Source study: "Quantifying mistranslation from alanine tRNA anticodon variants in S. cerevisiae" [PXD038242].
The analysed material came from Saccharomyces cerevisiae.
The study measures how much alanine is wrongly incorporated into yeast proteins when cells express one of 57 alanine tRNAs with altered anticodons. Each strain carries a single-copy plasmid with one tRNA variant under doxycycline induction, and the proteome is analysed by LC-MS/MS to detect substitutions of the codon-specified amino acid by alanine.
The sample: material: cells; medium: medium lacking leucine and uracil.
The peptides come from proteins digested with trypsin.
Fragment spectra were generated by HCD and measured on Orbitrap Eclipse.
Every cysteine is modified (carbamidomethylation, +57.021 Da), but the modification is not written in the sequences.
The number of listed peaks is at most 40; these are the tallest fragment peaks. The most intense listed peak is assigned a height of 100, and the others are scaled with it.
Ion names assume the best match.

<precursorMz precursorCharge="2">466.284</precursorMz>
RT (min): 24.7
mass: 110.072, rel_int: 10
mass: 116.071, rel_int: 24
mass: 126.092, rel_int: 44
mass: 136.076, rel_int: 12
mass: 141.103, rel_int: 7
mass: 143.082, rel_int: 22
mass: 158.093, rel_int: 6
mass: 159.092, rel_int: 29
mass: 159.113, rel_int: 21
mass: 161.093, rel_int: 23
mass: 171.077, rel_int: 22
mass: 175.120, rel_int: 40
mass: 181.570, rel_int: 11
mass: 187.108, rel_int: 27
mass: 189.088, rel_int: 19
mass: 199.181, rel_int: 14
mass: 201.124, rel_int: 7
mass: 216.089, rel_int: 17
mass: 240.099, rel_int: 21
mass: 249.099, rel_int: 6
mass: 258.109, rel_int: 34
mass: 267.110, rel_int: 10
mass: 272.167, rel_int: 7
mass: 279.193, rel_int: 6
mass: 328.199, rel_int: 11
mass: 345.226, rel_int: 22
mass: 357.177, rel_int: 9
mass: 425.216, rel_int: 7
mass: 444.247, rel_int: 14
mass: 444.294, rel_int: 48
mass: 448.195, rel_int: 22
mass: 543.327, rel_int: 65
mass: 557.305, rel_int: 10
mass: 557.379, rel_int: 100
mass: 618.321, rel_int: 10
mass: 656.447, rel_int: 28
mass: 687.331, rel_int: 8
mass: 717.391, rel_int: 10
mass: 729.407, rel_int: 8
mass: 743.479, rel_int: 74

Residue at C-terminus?
Arginine, symbol R.

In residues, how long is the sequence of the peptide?
Peptide length = 8 residues.

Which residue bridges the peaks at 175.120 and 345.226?
Observed difference: 170.106. Matching residue: lysine (K) with acetylation. Residue mass: 170.106.

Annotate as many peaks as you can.
y4 557.38 | y6 743.48 | y3 444.29 | imm(K(ac)-NH3) 126.09 | y1 175.12 | b3-H2O 258.11 | y5 656.45 | SV internal 187.11 | a2 161.09 | y2 345.23 | b2-H2O 171.08 | SV-CO internal 159.11 | b2 189.09 | y2-NH3 328.20 | b4-H2O 357.18 | y1-NH3 158.09 | y4^2 279.19

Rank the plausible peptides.
STSVIVK[Acetyl]R (confidence 0.99)

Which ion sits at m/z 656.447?
The ion observed at m/z 656.447 is y5. It represents the last 5 residues (VIVKR), charge 1+.

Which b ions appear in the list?
b2.

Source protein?
Protein MPE1 (MPE1, P35728), residues 69 to 76.

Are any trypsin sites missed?
None.